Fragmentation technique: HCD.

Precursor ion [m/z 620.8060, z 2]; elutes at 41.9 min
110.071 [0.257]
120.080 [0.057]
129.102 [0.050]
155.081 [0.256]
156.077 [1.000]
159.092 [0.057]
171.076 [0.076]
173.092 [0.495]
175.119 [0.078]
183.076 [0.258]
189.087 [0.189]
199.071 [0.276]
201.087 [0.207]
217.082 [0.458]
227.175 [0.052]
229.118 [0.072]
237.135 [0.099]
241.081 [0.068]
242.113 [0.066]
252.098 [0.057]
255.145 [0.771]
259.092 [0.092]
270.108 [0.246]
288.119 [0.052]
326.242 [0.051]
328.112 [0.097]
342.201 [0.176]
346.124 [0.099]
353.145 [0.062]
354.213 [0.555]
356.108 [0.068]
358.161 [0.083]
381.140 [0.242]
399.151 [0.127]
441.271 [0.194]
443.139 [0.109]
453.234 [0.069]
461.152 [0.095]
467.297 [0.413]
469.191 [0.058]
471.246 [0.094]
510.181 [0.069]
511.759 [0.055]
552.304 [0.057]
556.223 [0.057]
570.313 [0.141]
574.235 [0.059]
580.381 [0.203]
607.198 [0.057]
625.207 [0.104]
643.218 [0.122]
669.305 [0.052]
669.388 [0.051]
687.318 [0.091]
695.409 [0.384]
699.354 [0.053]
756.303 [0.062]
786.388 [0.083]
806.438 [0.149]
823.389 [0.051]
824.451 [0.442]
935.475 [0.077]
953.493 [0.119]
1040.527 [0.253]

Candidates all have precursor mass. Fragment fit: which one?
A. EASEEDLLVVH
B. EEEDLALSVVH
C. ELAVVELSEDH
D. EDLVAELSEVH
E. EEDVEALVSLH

EASEEDLLVVH, option A.

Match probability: 99%
Assigned peaks: y1+ 156.077, y2+ 255.145, y3+ 354.213, y4+ 467.297, y5+ 580.381, y6+ 695.409, y7+ 824.451, y8+ 953.493, y9+ 1040.527, b2+ 201.087, b3+ 288.119, y2-H2O+ 237.135, y7-H2O+ 806.438, y8-H2O+ 935.475, y9-H2O++ 511.759, b2-H2O+ 183.076, b3-H2O+ 270.108, b4-H2O+ 399.151, b6-H2O+ 643.218, b7-H2O+ 756.303, a2+ 173.092, internal SE-CO 189.087, internal SE-H2O 199.071, internal SE 217.082, internal LL 227.175, internal DL 229.118, internal EE-H2O 241.081, internal EE 259.092, internal LLV 326.242, internal SEE-H2O 328.112, internal DLL 342.201, internal SEE 346.124, internal EDL 358.161, internal DLLV 441.271, internal SEED 461.152, internal EDLL 471.246, Imm-H 110.071